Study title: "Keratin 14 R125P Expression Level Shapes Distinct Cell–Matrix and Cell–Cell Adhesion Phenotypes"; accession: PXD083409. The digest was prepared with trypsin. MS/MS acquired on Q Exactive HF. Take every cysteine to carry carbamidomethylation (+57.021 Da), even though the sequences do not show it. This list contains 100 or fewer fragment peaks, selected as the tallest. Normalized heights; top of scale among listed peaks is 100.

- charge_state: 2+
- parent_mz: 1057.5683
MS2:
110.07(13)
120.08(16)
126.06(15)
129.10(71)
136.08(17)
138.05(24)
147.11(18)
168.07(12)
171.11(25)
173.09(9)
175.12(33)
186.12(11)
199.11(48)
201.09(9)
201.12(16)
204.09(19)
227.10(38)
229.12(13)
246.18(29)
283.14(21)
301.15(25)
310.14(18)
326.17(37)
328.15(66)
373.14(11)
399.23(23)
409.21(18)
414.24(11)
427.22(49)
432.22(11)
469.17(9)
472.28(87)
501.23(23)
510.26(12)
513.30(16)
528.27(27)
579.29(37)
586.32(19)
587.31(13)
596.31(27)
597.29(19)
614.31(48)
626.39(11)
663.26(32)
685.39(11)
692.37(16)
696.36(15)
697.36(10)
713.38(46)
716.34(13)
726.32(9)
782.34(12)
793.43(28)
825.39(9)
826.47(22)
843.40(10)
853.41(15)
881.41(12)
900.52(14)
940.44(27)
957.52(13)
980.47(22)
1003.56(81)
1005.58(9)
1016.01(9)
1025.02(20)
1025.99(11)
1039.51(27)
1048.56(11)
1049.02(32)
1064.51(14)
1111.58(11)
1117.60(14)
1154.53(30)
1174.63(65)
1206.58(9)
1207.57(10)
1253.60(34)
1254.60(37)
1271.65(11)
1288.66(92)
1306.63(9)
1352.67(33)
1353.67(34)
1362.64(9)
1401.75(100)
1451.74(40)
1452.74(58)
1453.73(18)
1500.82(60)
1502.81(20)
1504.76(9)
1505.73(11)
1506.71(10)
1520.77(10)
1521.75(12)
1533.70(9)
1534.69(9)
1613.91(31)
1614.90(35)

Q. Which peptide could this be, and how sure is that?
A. AEN[Deamidated]GKLVINGNPITIFQER
Reliability: high

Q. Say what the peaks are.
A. 1401.75 (y12) | 1288.66 (y11) | 1003.56 (y8) | 1174.63 (y10) | 1500.82 (y13) | 614.31 (b6) | 713.38 (b7) | 579.29 (y4) | 1614.90 (y14+i) | 175.12 (y1) | 1613.91 (y14) | 793.43 (y6) | 596.31 (b6-H2O) | 301.15 (N[Deamidated]GK internal) | 501.23 (b5) | 826.47 (b8) | 597.29 (b6-NH3) | 586.32 (a6) | 120.08 (immonium F) | 692.37 (y5) | 696.36 (b7-NH3) | 1117.60 (y9) | 957.52 (y17^2) | 1111.58 (b11) | 1271.65 (y11-NH3) | 1048.56 (precursor-H2O^2) | 414.24 (N[Deamidated]GKL internal) | 432.22 (y3) | 685.39 (a7) | 373.14 (b4) | 173.09 (a2) | 201.09 (b2)

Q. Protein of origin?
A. Glyceraldehyde-3-phosphate dehydrogenase (GAPDH, P04406), residues 62 to 80.

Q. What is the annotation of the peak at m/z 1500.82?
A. m/z 1500.82 is y13: the last 13 residues (VINGNPITIFQER), charge 1+.